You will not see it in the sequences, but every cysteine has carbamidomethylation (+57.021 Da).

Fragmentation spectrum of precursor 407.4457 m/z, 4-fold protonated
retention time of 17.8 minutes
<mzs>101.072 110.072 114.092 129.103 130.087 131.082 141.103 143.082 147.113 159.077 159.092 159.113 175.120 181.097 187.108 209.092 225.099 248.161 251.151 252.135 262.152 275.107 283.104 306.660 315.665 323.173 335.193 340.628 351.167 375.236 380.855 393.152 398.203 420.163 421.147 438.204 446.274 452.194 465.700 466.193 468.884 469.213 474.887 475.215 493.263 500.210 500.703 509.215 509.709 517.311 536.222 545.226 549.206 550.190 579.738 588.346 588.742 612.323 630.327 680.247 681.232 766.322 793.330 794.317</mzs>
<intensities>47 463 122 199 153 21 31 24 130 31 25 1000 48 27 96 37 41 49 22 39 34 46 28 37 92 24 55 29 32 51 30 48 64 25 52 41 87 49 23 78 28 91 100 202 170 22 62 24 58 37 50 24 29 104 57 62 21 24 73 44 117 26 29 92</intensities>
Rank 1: SVQGDHEMIHSASTK
Certainty: 0.99
Elemental formula: C66H107N21O25S
Theoretical neutral mass: 1625.7468 Da
Bonds covered: 8 of 14
Protein match: 7-alpha-hydroxycholest-4-en-3-one 12-alpha-hydroxylase (CYP8B1, Q9UNU6)
Taxon: Homo sapiens
Observed mass: 1625.754 Da
Order not fixed by the main ion series: S1-V2, G4-D5, H6-I9, S11-A12
Annotated peaks:
147.113,y1
248.161,y2
335.193,y3
493.263,y5
630.327,y6
315.665,y6(2+)
380.855,y10(3+)
438.204,y12(3+)
187.108,b2
129.103,y1-18
130.087,y1-17
306.660,y6-18(2+)
159.113,a2
131.082,int. SA-28
159.077,int. SA
225.099,int. HS
251.151,int. IH
101.072,immonium Q
110.072,immonium H

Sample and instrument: Sample organism: Homo sapiens. Sample conditions: method: Q Exactive, LC-MS/MS. Cleaved with trypsin. These are HCD spectra.